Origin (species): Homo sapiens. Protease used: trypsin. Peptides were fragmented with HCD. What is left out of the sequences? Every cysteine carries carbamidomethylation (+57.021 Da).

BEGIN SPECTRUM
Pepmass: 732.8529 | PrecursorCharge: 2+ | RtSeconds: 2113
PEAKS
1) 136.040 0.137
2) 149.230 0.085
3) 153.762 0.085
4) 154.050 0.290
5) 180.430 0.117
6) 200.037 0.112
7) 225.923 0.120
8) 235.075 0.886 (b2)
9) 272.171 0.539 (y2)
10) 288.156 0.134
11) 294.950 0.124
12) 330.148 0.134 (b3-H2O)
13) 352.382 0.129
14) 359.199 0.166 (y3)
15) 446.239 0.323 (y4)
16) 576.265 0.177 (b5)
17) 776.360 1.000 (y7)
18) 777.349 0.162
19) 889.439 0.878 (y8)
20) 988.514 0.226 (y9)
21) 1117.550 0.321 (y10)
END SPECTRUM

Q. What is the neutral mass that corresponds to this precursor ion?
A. 1463.691 Da, which is the difference m/z − 1.00728 multiplied by 2.

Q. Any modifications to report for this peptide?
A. Yes; oxidation on M2.

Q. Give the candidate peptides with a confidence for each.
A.
1) SM(ox)IEVLNTDSSPR (very high)

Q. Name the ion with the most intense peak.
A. What appears at m/z 776.360 is y7, namely the last 7 residues (NTDSSPR), charge 1+.

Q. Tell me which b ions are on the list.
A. b2 and b5.